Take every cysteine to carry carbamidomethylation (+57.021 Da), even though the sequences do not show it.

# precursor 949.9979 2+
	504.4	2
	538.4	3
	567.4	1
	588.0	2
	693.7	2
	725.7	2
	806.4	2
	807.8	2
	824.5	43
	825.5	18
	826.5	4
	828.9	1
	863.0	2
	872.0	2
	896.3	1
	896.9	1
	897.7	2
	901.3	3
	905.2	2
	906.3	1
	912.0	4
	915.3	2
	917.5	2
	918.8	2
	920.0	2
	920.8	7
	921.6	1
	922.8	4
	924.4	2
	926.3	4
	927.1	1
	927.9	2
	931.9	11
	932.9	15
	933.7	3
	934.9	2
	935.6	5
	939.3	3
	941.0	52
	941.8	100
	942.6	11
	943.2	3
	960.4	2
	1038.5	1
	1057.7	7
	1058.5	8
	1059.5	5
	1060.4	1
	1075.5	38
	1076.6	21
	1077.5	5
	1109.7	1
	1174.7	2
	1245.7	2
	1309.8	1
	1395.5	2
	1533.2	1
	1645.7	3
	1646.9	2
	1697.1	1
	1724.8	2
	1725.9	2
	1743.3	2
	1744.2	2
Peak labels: 824.5 (y8), 939.3 (y9 +D), 1645.7 (y16), 1075.5 (b10), 538.4 (b10^2), 1245.7 (b12 +VA), 806.4 (y8-18), 1725.9 (y17-17), 943.2 (b9-17), 1058.5 (b10-17), 941.0 (precursor-18^2), 941.8 (precursor-17^2), 825.5 (y8 iso1), 1059.5 (b10-17 iso1), 1076.6 (b10 iso1), 1646.9 (y16 iso1)
Peptide: RPLHSAQAVDVASASSFR
Estimated probability: 0.99
PTMs: none; Calculated mass: 1897.9759 Da; Precursor error: +2.8 ppm; Share of listed intensity explained: 68%; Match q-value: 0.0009; Taxon: Mus musculus; Residues whose order the peaks leave open: R1-P2, L3-V9, V11-A12, S13-R18

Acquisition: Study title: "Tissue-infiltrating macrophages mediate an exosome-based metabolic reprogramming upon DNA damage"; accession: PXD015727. In terms of species, the sample is from Mus musculus. Sample conditions: run type: fraction series; material: bone marrow-derived macrophage conditioned medium; medium: serum-free medium; time: 24 hours culture; extract: SDS-PAGE gel slices, in-gel trypsin digest. Enzyme used for proteolysis: trypsin. Acquired on LTQ Orbitrap. Fragment masses are of low resolution, good to about 0.5 m/z.